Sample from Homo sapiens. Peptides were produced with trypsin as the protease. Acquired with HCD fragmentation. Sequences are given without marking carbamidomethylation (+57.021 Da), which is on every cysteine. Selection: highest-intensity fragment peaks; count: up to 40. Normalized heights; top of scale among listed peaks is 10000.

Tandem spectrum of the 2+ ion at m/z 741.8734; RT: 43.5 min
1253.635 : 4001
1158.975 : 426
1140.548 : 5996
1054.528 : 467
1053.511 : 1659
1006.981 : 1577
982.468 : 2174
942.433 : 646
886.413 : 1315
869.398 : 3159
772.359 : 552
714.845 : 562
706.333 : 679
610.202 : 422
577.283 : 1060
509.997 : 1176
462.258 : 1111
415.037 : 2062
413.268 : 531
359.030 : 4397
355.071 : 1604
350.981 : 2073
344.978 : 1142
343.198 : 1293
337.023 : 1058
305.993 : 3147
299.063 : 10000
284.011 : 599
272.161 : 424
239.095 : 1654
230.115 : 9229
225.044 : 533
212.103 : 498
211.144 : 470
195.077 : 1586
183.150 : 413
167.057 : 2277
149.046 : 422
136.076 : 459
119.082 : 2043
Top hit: TQLSALYEDSN(+0.98)IK
Reliability: secure, 99%
Theoretical neutral mass: 1481.7250 Da
Explained intensity: 42%
Bond coverage: 8 of 12
Protein: IQ domain-containing protein C (IQCC, Q4KMZ1)
Residues: 340-352
Organism: Homo sapiens
Neutral mass: 1481.732 Da
Order taken from the database: T1-Q2, S10-K13
Identified fragments:
- imm. Y, 136.076
- b_2-H2O, 212.103
- b_2, 230.115
- int(LSA), 272.161
- b_3, 343.198
- y_4, 462.258
- y_5, 577.283
- y_6, 706.333
- y_7, 869.398
- y_8, 982.468
- y_9, 1053.511
- y_10, 1140.548
- y_11, 1253.635